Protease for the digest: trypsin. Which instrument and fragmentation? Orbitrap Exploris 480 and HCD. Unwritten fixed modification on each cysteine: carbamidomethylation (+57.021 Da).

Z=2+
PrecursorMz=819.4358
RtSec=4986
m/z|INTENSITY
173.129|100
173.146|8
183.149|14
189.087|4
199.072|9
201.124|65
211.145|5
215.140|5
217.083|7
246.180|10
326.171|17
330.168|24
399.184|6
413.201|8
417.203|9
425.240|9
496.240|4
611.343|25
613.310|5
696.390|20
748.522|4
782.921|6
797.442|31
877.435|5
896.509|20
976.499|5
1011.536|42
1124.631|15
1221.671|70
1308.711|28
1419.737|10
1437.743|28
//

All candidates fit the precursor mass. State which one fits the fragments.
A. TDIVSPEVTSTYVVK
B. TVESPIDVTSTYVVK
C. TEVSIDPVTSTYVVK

Best fit: B

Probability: 99%
Marked peaks: 173.129 a2+, 1221.671 y11+, 201.124 b2+, 1011.536 y9+, 797.442 y7+, 1437.743 y13+, 1308.711 y12+, 611.343 y11++, 330.168 b3+, 696.390 y6+, 896.509 y8+, 326.171 int PID, 1124.631 y10+, 183.149 int PI-CO, 246.180 y2+, 1419.737 y13-H2O+, 425.240 int PIDV, 199.072 int ES-H2O, 417.203 b4+, 413.201 int VESP, 217.083 int ES, 399.184 b4-H2O+, 211.145 int PI, 496.240 b5-H2O+, 189.087 int TS